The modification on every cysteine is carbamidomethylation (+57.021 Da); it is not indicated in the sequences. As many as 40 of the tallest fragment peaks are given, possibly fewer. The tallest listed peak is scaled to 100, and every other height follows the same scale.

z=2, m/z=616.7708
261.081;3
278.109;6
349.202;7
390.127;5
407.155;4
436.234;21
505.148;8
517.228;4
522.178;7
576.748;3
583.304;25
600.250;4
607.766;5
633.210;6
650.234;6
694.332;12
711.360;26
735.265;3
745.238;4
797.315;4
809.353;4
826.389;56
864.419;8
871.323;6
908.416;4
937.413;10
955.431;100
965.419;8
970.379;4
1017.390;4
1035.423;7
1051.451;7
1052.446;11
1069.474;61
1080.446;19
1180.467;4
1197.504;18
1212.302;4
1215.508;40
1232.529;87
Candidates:
* YNEDQFSTTK, probability 99%
Elemental formula: C53H77N13O21; Calculated mass: 1231.5357 Da; Error: -7.0 ppm; Explained intensity: 77%; Bond coverage: 7 of 9; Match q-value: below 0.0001; Species: Periconia digitata
Fragment annotation:
955.431,y(8)+
1232.529,p+
1069.474,y(9)+
826.389,y(7)+
711.360,y(6)+
583.304,y(5)+
436.234,y(4)+
694.332,y(6)-NH3+
1052.446,y(9)-NH3+
937.413,y(8)-H2O+
505.148,b(4)-NH3+
522.178,b(4)+
349.202,y(3)+
1051.451,y(9)-H2O+
633.210,b(5)-NH3+
650.234,b(5)+
278.109,b(2)+
390.127,b(3)-NH3+
607.766,p-H2O++
407.155,b(3)+
797.315,b(6)+
809.353,y(7)-NH3+
261.081,b(2)-NH3+

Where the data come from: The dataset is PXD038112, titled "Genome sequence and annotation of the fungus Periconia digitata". The sample is from Periconia digitata. The sample: strain: Y3 (CNCM I-4278); material: mycelium. Peptides were generated by digestion with trypsin. The instrument was timsTOF Pro.